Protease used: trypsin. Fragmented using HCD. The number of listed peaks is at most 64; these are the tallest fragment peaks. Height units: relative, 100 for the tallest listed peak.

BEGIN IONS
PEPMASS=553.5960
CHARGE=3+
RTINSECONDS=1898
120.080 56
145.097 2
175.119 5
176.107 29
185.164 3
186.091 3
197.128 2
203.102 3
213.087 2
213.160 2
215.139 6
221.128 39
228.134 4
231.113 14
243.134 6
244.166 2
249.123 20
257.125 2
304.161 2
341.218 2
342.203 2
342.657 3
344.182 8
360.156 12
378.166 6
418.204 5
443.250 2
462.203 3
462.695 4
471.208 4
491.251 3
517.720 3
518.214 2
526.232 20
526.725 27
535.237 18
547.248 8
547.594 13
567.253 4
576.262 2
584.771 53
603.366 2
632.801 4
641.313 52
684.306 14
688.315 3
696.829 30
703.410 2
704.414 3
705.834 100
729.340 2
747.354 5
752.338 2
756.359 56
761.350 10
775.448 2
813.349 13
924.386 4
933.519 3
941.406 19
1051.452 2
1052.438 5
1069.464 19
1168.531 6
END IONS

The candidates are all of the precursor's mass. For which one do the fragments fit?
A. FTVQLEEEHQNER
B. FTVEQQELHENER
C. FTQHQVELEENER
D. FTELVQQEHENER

The answer is D. Matched b and y ions: 8 for A, 9 for B, 7 for C and 19 for D.

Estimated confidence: almost certain, 99%
Assigned peaks: imm. F = 120.08 | y1 = 175.12 | int LV-CO = 185.16 | int LV = 213.16 | int EL-CO = 215.14 | a2 = 221.13 | int VQ = 228.13 | b2-H2O = 231.11 | int EL = 243.13 | b2 = 249.12 | int QQ = 257.13 | y2 = 304.16 | int LVQ = 341.22 | int ELV = 342.20 | y5 2+ = 342.66 | int TEL = 344.18 | b3-H2O = 360.16 | b3 = 378.17 | y3 = 418.20 | int TELV = 443.25 | y7-H2O 2+ = 462.20 | y7-NH3 2+ = 462.70 | y7 2+ = 471.21 | b4 = 491.25 | y8-H2O 2+ = 526.23 | y8-NH3 2+ = 526.73 | y8 2+ = 535.24 | y4 = 547.25 | p-H2O 3+ = 547.59 | y9-NH3 2+ = 576.26 | y9 2+ = 584.77 | y10-NH3 2+ = 632.80 | y10 2+ = 641.31 | y5 = 684.31 | y11-H2O 2+ = 696.83 | y11 2+ = 705.83 | y12-H2O 2+ = 747.35 | y12 2+ = 756.36 | y6 = 813.35 | y7-NH3 = 924.39 | y7 = 941.41 | y8-H2O = 1051.45 | y8-NH3 = 1052.44 | y8 = 1069.46 | y9 = 1168.53